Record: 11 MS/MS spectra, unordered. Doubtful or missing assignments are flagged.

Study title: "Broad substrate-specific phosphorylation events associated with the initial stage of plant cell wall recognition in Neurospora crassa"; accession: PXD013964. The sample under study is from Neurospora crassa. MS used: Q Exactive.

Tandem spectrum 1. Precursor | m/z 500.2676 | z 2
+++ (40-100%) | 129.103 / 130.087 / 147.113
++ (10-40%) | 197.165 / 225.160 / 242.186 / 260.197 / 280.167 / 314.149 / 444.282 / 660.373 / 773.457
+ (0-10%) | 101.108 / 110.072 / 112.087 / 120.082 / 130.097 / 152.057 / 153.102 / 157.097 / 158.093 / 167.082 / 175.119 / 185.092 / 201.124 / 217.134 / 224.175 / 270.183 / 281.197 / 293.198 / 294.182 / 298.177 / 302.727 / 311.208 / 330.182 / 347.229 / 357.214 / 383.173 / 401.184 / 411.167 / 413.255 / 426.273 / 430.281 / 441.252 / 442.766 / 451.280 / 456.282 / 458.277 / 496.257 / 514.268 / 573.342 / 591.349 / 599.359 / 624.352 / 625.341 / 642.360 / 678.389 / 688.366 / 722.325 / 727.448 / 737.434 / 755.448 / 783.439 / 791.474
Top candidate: KLS[+79.9663]FPSLK - almost certain, 99%
Explained peaks:
101.108 → a1
120.082 → F immonium
129.103 → y1-H2O
130.087 → y1-NH3
147.113 → y1
157.097 → internal PS-CO
167.082 → internal PS-H2O
185.092 → internal PS
201.124 → internal SL
224.175 → b2-H2O
225.160 → b2-NH3
242.186 → b2
260.197 → y2
280.167 → internal PSL-H2O
298.177 → internal PSL
311.208 → b3-H3PO4
347.229 → y3
426.273 → y4-H2O
444.282 → y4
451.280 → p-H3PO4++
458.277 → b4-H3PO4
573.342 → y5-H2O
591.349 → y5
642.360 → b6-H3PO4
660.373 → y6-H3PO4
722.325 → b6-H2O
755.448 → b7-H3PO4
773.457 → y7-H3PO4

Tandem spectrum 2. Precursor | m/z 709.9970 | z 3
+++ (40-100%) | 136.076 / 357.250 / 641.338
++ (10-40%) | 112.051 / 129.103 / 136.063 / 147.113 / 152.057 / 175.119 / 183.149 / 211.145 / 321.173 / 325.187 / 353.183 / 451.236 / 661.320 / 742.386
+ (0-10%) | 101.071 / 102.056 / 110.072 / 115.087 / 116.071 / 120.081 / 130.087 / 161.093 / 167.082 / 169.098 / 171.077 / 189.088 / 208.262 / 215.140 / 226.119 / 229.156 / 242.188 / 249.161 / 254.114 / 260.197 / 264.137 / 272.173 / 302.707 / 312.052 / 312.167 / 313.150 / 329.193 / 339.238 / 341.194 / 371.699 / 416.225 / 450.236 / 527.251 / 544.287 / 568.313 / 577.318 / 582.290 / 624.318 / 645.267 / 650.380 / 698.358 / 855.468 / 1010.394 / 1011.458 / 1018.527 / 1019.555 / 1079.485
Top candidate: none found

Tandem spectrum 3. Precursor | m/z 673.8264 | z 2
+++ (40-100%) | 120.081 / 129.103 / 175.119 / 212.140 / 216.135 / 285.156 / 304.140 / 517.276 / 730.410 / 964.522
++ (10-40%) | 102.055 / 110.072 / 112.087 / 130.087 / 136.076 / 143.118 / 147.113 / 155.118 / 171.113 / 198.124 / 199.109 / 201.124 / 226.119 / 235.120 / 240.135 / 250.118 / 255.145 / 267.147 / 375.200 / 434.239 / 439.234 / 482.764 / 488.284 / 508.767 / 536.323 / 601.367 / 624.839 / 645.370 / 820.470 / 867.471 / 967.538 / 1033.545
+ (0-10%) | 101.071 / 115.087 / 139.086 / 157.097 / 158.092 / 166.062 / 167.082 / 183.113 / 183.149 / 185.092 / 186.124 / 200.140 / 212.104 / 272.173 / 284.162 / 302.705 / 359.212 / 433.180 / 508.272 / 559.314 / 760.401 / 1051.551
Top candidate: SKS[+79.9663]PHELLAER - almost certain, 99%
Explained peaks:
102.055 → E immonium
110.072 → H immonium
112.087 → R-NH3 immonium
158.092 → y1-NH3
175.119 → y1
198.124 → b2-H2O
199.109 → b2-NH3
216.135 → b2
235.120 → internal PH
285.156 → b3-H3PO4
375.200 → y3
434.239 → y7++
482.764 → y8++
488.284 → y4
517.276 → y9-H3PO4++
601.367 → y5
624.839 → p-H3PO4++
730.410 → y6
867.471 → y7
964.522 → y8
1033.545 → y9-H3PO4

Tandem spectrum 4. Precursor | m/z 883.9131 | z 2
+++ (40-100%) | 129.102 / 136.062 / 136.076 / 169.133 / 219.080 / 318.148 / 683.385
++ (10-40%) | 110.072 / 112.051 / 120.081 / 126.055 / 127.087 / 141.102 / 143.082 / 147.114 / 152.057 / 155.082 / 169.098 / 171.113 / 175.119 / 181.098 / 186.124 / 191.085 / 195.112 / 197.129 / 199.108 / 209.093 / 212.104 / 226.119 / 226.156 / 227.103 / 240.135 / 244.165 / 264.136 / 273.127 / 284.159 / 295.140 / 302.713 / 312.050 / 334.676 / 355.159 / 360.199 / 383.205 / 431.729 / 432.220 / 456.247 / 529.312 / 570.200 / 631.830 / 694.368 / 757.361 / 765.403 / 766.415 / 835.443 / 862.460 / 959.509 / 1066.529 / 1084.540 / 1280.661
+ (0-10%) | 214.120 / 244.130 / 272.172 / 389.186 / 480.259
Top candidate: not identified

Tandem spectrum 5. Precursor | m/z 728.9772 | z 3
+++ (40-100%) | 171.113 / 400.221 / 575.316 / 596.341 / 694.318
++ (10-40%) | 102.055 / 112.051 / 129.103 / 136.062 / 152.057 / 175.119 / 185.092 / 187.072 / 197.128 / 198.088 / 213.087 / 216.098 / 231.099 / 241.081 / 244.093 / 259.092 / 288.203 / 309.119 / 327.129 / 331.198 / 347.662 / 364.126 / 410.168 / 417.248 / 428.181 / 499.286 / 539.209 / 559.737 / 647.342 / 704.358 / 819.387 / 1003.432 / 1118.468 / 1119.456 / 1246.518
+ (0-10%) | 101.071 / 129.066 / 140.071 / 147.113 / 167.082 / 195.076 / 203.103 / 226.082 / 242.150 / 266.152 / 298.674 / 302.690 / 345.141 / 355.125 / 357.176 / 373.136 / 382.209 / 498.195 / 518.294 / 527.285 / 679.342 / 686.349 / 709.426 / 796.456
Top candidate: no confident match

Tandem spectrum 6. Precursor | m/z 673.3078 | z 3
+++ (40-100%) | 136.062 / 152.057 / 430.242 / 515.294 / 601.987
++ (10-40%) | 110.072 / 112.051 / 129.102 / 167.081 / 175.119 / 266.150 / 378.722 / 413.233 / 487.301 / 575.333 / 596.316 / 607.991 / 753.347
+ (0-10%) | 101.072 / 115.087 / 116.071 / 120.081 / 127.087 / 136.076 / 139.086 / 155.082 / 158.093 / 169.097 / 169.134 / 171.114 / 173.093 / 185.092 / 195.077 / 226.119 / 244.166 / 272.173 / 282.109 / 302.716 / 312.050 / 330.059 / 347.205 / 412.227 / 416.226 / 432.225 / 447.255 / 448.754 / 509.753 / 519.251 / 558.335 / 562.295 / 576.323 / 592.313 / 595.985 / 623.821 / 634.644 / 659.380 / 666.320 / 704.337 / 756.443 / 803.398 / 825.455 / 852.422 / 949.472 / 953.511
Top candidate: RTSAVPSS[+79.9663]TGAS[+79.9663]PTKPSAR - less likely, 35%; RTSAVPS[+79.9663]STGAS[+79.9663]PTKPSAR - less likely, 30%; RTSAVPSST[+79.9663]GAS[+79.9663]PTKPSAR - less likely, 30%
Explained peaks under the best match:
158.093 → y1-NH3
175.119 → y1
378.722 → y7++
412.227 → y4-H2O
413.233 → y8-H3PO4++
416.226 → b4
430.242 → y4
448.754 → y9-H3PO4++
487.301 → a5
515.294 → b5
558.335 → y5
659.380 → y6
756.443 → y7
825.455 → y8-H3PO4
953.511 → y10-H3PO4

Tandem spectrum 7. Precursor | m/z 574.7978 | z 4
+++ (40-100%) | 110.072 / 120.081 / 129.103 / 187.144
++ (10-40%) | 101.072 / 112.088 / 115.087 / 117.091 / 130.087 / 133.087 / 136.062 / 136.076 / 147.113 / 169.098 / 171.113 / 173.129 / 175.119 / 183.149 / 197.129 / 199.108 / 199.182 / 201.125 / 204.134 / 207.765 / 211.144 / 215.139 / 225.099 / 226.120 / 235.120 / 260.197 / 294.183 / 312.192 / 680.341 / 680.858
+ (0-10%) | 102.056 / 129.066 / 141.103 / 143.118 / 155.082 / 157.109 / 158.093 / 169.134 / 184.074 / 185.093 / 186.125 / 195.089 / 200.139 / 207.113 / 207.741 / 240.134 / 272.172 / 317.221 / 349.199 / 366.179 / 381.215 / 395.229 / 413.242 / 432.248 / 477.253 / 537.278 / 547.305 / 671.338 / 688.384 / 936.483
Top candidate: unknown

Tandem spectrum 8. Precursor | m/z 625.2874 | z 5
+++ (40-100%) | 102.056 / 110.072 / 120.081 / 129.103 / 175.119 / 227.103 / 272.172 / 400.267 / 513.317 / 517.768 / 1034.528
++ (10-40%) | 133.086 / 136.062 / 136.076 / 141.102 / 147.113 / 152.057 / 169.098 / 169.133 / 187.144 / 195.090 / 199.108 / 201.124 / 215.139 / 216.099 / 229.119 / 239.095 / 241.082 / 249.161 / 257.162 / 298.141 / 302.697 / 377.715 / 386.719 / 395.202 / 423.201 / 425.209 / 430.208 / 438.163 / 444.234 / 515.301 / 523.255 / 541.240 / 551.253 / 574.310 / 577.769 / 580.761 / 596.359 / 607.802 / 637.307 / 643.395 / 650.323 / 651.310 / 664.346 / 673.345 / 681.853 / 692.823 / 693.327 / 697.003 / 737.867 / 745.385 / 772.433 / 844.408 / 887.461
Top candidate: unknown

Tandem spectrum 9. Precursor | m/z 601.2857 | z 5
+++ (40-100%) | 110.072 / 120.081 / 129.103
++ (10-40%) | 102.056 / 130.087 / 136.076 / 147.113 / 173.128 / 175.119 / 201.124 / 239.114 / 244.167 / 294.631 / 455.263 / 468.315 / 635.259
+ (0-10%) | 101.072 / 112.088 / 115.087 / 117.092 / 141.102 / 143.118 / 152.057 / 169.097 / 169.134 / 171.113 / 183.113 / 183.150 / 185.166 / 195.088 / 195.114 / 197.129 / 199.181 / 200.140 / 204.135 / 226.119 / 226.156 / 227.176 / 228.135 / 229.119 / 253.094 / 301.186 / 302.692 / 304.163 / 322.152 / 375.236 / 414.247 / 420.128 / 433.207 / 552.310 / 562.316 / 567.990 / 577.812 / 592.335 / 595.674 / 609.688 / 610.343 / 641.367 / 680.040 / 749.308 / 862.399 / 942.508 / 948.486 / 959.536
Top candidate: no reliable match

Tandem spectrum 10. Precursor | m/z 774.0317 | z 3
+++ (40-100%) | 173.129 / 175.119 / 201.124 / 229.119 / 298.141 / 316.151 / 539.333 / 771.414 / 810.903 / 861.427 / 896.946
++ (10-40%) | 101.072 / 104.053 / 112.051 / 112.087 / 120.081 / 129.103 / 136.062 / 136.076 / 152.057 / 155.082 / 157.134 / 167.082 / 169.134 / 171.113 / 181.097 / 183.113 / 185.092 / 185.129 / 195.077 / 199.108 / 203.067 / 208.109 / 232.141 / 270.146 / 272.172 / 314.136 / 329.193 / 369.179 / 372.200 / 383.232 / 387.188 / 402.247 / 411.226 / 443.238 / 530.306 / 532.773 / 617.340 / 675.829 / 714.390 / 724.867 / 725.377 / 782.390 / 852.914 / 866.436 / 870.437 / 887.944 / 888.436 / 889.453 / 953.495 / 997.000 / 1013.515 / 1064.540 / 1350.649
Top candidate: no confident match

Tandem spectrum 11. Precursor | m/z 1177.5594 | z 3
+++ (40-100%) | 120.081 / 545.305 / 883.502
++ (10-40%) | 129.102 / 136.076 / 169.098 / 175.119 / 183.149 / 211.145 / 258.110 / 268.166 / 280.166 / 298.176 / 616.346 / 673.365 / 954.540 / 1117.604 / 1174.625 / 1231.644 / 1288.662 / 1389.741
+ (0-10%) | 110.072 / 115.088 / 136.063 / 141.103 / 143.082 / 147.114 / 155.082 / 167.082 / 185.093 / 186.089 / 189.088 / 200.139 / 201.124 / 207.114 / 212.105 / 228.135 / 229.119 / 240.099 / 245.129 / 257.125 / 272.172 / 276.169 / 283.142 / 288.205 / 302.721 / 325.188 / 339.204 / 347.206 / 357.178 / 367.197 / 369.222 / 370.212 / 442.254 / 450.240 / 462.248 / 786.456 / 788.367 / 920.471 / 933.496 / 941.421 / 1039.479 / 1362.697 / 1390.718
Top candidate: unidentified